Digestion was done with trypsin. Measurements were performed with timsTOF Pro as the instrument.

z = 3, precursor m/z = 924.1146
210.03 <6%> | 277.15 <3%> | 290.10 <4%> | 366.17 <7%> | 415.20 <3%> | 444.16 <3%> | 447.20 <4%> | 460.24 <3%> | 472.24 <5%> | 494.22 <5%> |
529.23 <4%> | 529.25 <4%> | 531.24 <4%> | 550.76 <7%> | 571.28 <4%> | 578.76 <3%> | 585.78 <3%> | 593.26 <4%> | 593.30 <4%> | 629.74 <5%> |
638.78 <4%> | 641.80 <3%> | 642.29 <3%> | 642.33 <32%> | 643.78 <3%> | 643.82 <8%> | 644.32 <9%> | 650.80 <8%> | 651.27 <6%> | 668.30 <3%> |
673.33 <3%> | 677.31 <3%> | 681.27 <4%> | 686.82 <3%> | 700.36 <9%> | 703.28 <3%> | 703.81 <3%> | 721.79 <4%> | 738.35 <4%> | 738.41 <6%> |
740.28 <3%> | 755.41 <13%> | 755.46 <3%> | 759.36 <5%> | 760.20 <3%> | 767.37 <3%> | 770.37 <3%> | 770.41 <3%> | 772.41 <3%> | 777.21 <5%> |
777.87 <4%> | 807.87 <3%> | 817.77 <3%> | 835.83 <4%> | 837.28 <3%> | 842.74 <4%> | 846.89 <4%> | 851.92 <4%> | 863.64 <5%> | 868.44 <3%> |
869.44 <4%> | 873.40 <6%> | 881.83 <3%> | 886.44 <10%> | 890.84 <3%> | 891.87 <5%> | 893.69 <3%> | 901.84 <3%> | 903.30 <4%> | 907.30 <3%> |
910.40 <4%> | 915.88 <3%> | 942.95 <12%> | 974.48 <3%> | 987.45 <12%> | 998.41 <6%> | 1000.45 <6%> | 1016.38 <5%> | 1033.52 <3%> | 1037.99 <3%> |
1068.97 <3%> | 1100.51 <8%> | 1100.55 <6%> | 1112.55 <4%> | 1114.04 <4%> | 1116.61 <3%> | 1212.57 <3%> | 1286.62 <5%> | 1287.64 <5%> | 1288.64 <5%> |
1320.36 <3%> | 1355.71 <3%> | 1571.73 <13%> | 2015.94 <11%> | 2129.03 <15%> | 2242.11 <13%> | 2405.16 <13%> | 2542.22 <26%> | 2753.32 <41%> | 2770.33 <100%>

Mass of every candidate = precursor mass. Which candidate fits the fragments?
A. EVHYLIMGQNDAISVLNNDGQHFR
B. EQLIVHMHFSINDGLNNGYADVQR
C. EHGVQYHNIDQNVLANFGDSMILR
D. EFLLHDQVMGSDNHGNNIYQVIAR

Candidate A: EVHYLIMGQNDAISVLNNDGQHFR.

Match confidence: confident
Annotated peaks:
  277.15 internal YL
  366.17 b(3)
  472.24 b(8)++
  494.22 y(8)++
  529.25 b(4)
  550.76 y(9)++
  593.30 b(10)++
  641.80 b(11)-H2O++
  642.29 b(11)-NH3++
  642.33 b(5)
  643.82 y(11)++
  644.32 y(5)
  650.80 b(11)++
  677.31 b(12)-H2O++
  700.36 y(12)++
  755.41 b(6)
  759.36 y(6)
  777.87 b(14)-NH3++
  868.44 b(7)-H2O
  873.40 y(7)
  886.44 b(7)
  942.95 y(17)++
  987.45 y(8)
  1100.51 y(9)
  1112.55 y(20)-H2O++
  1286.62 y(11)
  1287.64 y(11) isotope
  1288.64 y(11) 2nd isotope
  1571.73 b(14)
  2015.94 y(18)
  2129.03 y(19)
  2242.11 y(20)
  2405.16 y(21)
  2542.22 y(22)
  2770.33 precursor